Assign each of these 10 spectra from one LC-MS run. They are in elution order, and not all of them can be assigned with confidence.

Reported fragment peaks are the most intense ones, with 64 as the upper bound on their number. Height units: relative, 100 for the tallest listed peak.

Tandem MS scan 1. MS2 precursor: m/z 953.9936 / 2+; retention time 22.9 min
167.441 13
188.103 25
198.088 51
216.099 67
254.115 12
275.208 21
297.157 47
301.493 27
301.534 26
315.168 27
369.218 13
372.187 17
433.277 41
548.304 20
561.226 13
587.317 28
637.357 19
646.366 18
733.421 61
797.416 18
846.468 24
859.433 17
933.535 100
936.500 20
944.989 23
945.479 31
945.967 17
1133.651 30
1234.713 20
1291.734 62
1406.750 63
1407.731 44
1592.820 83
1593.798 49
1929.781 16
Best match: NTSGEN[Deamidated]GTTVVIGKDSAKK
ID confidence: highly likely
Alternative assignments: none found
Mass error: +4.3 ppm
Peaks accounted for:
  275.21 y2
  433.28 y4
  548.30 y5
  733.42 y7
  216.10 b2
  198.09 b2-H2O
  188.10 a2
  944.99 precursor-H2O(2+)
  945.48 precursor-NH3(2+)

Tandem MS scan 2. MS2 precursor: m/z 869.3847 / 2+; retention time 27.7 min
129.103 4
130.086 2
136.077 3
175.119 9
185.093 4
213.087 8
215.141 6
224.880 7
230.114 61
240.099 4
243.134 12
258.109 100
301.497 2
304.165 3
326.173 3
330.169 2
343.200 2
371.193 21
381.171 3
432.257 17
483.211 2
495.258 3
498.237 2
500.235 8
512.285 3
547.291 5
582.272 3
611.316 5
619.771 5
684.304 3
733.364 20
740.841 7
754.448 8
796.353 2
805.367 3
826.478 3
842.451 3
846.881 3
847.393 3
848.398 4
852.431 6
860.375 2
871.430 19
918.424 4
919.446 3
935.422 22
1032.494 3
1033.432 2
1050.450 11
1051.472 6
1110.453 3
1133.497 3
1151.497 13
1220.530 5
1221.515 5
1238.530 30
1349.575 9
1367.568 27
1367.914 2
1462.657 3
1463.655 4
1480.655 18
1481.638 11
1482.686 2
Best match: [Carbamidomethyl]-AEIESTDSDWDREK
ID confidence: about even
Alternative assignments: AE[Carbamidomethyl]IESTDSDWDREK [less likely]
Peaks accounted for for the leading candidate:
  432.26 y3
  547.29 y4
  733.36 y5
  848.40 y6
  935.42 y7
  1050.45 y8
  1151.50 y9
  1238.53 y10
  619.77 y10(2+)
  1367.57 y11
  1480.66 y12
  740.84 y12(2+)
  258.11 b2
  371.19 b3
  500.24 b4
  129.10 y1-H2O
  130.09 y1-NH3
  1033.43 y8-NH3
  1133.50 y9-H2O
  1220.53 y10-H2O
  1221.52 y10-NH3
  1349.58 y11-H2O
  1462.66 y12-H2O
  796.35 y13-H2O(2+)
  240.10 b2-H2O
  230.11 a2
  343.20 a3
  860.38 precursor-H2O(2+)
  215.14 internal-EI-CO
  243.13 internal-EI
  330.17 internal-IES
  1463.66 y12-H2O M+1

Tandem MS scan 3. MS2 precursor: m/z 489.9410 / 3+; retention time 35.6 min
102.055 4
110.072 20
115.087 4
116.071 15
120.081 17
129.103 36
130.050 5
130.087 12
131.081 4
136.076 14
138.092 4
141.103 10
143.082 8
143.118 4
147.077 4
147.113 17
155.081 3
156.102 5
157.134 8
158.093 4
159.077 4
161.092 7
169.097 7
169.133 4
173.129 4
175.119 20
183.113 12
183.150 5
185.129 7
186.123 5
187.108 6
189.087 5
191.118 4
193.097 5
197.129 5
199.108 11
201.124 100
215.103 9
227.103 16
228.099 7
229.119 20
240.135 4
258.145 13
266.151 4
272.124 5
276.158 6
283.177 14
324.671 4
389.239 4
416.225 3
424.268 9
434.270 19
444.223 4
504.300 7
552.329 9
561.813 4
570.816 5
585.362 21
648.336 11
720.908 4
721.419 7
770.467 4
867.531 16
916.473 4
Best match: DLVDGTPK[Carbamidomethyl]PVLEK
ID confidence: more likely than not
Alternative assignments: none found
Peaks accounted for:
  147.11 y1
  276.16 y2
  389.24 y3
  585.36 y5
  867.53 y7
  434.27 y7(2+)
  570.82 y10(2+)
  229.12 b2
  129.10 y1-H2O
  130.09 y1-NH3
  258.15 y2-H2O
  504.30 y9-H2O(2+)
  561.81 y10-H2O(2+)
  201.12 a2
  272.12 internal-VDG
  102.06 imm E

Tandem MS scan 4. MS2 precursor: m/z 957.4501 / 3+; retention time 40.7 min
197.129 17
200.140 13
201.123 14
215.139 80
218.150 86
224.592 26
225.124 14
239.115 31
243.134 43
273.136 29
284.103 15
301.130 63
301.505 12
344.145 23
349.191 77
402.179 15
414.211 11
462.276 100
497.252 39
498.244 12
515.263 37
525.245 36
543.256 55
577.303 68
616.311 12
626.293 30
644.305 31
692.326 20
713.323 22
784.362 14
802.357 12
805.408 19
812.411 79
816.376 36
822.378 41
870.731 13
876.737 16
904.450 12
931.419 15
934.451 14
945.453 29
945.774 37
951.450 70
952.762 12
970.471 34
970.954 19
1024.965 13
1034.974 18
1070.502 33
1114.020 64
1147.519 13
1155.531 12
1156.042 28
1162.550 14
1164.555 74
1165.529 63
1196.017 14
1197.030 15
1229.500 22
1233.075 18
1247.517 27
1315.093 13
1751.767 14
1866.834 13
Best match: ELYHTSAESNN[Deamidated]GRFSNKEIDDLMAK
ID confidence: almost certain
Alternative assignments: none found
Mass error: +3.3 ppm
Peaks accounted for:
  218.15 y2
  349.19 y3
  462.28 y4
  577.30 y5
  692.33 y6
  805.41 y7
  934.45 y8
  812.41 y14(2+)
  970.47 y17(2+)
  1034.97 y18(2+)
  1070.50 y19(2+)
  1114.02 y20(2+)
  1164.56 y21(2+)
  1233.08 y22(2+)
  822.38 y22(3+)
  876.74 y23(3+)
  243.13 b2
  543.26 b4
  644.31 b5
  931.42 b8
  1247.52 b11
  1147.52 b20(2+)
  200.14 y2-H2O
  201.12 y2-NH3
  1155.53 y21-H2O(2+)
  1156.04 y21-NH3(2+)
  225.12 b2-H2O
  525.25 b4-H2O
  626.29 b5-H2O
  713.32 b6-H2O
  784.36 b7-H2O
  1229.50 b11-H2O
  1196.02 b21-H2O(2+)
  215.14 a2
  515.26 a4
  616.31 a5
  951.45 precursor-H2O(3+)
  239.12 internal-HT
  273.14 internal-YH-CO
  301.13 internal-YH
  344.15 internal-IDD
  402.18 internal-YHT
  414.21 internal-LYH

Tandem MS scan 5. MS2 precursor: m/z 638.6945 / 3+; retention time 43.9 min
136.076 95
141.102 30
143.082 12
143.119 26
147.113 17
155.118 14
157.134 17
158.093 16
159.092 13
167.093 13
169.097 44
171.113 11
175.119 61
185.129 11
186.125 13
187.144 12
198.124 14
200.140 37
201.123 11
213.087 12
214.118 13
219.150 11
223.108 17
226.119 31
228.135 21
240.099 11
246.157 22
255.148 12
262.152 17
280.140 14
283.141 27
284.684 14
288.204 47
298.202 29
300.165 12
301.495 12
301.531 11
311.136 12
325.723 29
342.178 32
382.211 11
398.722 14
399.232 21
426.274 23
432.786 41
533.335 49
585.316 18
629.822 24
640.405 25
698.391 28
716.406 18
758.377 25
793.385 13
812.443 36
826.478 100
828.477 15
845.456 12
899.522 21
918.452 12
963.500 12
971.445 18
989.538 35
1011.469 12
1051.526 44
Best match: [Carbamidomethyl]-GGKVWINIYPDRPLTK
ID confidence: about even
Alternative assignments: GGK[Carbamidomethyl]VWINIYPDRPLTK [less likely]
Peaks accounted for for the leading candidate:
  147.11 y1
  826.48 y7
  989.54 y8
  300.17 b3
  399.23 b4
  585.32 b5
  698.39 b6
  812.44 b7
  283.14 b3-NH3
  382.21 b4-NH3
  136.08 imm Y
  159.09 imm W

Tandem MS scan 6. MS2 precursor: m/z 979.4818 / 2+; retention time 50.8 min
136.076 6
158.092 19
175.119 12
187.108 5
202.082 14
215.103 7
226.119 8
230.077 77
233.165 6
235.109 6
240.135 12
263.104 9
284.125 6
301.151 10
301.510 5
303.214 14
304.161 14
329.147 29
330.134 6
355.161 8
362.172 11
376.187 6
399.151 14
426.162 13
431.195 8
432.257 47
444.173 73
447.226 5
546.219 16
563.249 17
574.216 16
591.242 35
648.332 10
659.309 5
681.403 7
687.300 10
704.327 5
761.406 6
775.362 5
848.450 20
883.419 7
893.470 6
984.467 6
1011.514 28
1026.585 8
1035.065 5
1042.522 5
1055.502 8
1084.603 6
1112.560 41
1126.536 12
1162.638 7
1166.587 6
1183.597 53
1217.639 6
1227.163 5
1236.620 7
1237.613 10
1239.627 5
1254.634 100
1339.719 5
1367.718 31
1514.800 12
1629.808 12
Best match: [Carbamidomethyl]-GDVDFIAATYSITDERK
ID confidence: more likely than not
Alternative assignments: GD[Carbamidomethyl]VDFIAATYSITDERK [less likely]
Peaks accounted for for the leading candidate:
  303.21 y2
  432.26 y3
  648.33 y5
  848.45 y7
  1011.51 y8
  1112.56 y9
  1183.60 y10
  1254.63 y11
  1367.72 y12
  1514.80 y13
  1629.81 y14
  230.08 b2
  329.15 b3
  444.17 b4
  591.24 b5
  704.33 b6
  775.36 b7
  1236.62 y11-H2O
  1237.61 y11-NH3
  426.16 b4-H2O
  202.08 a2
  301.15 a3
  563.25 a5
  187.11 internal-DV-CO
  215.10 internal-DV
  235.11 internal-DF-CO
  263.10 internal-DF
  362.17 internal-VDF
  376.19 internal-DFI
  447.23 internal-DFIA
  136.08 imm Y

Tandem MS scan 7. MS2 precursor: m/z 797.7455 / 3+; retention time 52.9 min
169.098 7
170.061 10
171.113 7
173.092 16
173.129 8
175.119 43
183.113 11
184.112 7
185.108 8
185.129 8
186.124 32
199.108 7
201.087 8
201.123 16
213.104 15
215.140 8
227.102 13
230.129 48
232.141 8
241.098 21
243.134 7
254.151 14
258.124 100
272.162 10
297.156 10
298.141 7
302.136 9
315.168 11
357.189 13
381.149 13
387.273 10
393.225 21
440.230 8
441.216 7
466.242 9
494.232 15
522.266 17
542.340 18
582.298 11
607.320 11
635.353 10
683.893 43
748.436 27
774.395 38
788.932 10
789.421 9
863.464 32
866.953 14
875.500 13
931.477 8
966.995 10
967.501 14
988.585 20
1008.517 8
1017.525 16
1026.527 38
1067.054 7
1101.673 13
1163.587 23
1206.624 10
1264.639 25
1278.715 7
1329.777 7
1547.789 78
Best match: WAVTAEGKPSVTHYDLIEAFR with an M+1 precursor
ID confidence: almost certain
Alternative assignments: none found
Peaks accounted for:
  175.12 y1
  393.23 y3
  522.27 y4
  635.35 y5
  748.44 y6
  863.46 y7
  1026.53 y8
  1163.59 y9
  582.30 y9(2+)
  1264.64 y10
  1547.79 y13
  774.40 y13(2+)
  866.95 y15(2+)
  931.48 y16(2+)
  967.00 y17(2+)
  1017.53 y18(2+)
  1067.05 y19(2+)
  258.12 b2
  357.19 b3
  1008.52 y8-H2O
  440.23 b4-H2O
  230.13 a2
  171.11 internal-AV
  173.09 internal-TA
  173.13 internal-VT-CO
  183.11 internal-VT-H2O
  186.12 internal-GK
  201.09 internal-AE
  201.12 internal-VT
  215.14 internal-IE-CO
  243.13 internal-IE
  254.15 internal-AVT-H2O
  272.16 internal-AVT
  297.16 internal-EGK-H2O
  302.14 internal-TAE
  315.17 internal-EGK
  967.50 y17(2+) M+1

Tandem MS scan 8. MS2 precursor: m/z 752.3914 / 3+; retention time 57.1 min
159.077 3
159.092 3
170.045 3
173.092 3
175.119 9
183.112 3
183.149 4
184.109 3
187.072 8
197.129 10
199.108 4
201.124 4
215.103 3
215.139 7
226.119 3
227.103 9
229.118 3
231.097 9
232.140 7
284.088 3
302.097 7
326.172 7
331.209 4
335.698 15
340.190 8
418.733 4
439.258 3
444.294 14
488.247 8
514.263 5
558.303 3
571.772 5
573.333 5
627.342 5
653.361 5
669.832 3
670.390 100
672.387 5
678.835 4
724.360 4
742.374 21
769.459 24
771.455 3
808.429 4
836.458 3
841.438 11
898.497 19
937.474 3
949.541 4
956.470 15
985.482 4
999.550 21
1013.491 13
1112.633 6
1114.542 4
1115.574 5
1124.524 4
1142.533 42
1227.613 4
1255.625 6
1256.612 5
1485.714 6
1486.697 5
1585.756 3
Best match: ERVELDVDGELTEVPELVGR with an M+1 precursor
ID confidence: almost certain
Alternative assignments: none found
Peaks accounted for:
  175.12 y1
  232.14 y2
  331.21 y3
  444.29 y4
  573.33 y5
  670.39 y6
  335.70 y6(2+)
  769.46 y7
  898.50 y8
  999.55 y9
  1112.63 y10
  514.26 b4
  627.34 b5
  742.37 b6
  841.44 b7
  956.47 b8
  1013.49 b9
  1142.53 b10
  571.77 b10(2+)
  1255.63 b11
  678.84 b12(2+)
  1485.71 b13
  653.36 y6-NH3
  184.11 b3-H2O(2+)
  724.36 b6-H2O
  1124.52 b10-H2O
  669.83 b12-H2O(2+)
  1114.54 a10
  159.08 internal-GE-CO
  187.07 internal-GE
  197.13 internal-VP
  199.11 internal-PE-CO
  201.12 internal-VE-CO
  215.10 internal-DV
  215.14 internal-LT
  227.10 internal-PE
  229.12 internal-VE
  231.10 internal-TE
  284.09 internal-DGE-H2O
  302.10 internal-DGE
  326.17 internal-EVP
  340.19 internal-PEL
  439.26 internal-VPEL

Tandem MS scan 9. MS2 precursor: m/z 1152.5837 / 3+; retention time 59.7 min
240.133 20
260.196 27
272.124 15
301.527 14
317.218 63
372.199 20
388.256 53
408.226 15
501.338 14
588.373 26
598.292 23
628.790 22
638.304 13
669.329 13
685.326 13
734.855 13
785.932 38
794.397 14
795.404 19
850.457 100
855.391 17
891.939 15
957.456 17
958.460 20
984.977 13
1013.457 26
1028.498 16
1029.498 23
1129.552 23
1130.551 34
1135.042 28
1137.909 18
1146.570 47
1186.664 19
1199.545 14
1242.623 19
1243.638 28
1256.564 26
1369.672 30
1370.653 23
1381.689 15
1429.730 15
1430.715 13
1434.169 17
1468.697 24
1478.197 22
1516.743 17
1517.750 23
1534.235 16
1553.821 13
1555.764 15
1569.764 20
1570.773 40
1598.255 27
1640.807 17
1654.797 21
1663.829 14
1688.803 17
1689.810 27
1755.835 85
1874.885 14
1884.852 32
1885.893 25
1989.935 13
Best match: RTNPEAGETGWGLVTADEPMRPGTTLESLAGLK with an M+1 precursor
ID confidence: almost certain
Alternative assignments: none found
Peaks accounted for:
  260.20 y2
  317.22 y3
  388.26 y4
  501.34 y5
  588.37 y6
  1186.66 y12
  785.93 y15(2+)
  850.46 y16(2+)
  372.20 b3
  598.29 b5
  669.33 b6
  855.39 b8
  1013.46 b10
  1199.55 b11
  1256.56 b12
  628.79 b12(2+)
  1369.67 b13
  685.33 b13(2+)
  1468.70 b14
  734.86 b14(2+)
  1569.76 b15
  1640.81 b16
  1755.84 b17
  1884.85 b18
  1135.04 b21(2+)
  1434.17 b27(2+)
  1534.24 b29(2+)
  1598.26 b31(2+)
  1654.80 b32(2+)
  1553.82 y15-NH3
  1146.57 precursor-NH3(3+)
  1570.77 b15 M+1

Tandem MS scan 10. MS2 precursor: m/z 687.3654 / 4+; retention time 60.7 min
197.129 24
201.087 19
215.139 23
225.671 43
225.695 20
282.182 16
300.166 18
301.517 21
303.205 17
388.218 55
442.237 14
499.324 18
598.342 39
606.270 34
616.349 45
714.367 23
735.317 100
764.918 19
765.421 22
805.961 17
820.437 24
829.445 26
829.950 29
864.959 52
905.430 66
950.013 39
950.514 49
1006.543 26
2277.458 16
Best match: HAGGPWELGLAETQQTLLLN[Deamidated]GLRDR
ID confidence: highly likely
Alternative assignments: none found
Mass error: +4.6 ppm
Peaks accounted for:
  616.35 y5
  764.92 y13(2+)
  829.45 y14(2+)
  864.96 y15(2+)
  950.01 y17(2+)
  1006.54 y18(2+)
  606.27 b6
  735.32 b7
  905.43 b9
  598.34 y5-H2O
  300.17 y5-NH3(2+)
  820.44 y14-H2O(2+)
  197.13 internal-TL-H2O
  201.09 internal-AE
  215.14 internal-TL
  442.24 internal-N[Deamidated]GLR
  765.42 y13(2+) M+1
  829.95 y14(2+) M+1
  950.51 y17(2+) M+1

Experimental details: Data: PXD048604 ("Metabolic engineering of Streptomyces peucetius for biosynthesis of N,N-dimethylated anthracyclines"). Source species: Streptomyces peucetius subsp. caesius. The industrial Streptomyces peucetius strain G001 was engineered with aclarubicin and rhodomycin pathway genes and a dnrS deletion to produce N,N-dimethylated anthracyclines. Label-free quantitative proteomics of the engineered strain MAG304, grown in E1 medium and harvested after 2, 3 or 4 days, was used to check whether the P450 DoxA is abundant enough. The protease here was trypsin. These are HCD spectra acquired on Q Exactive HF.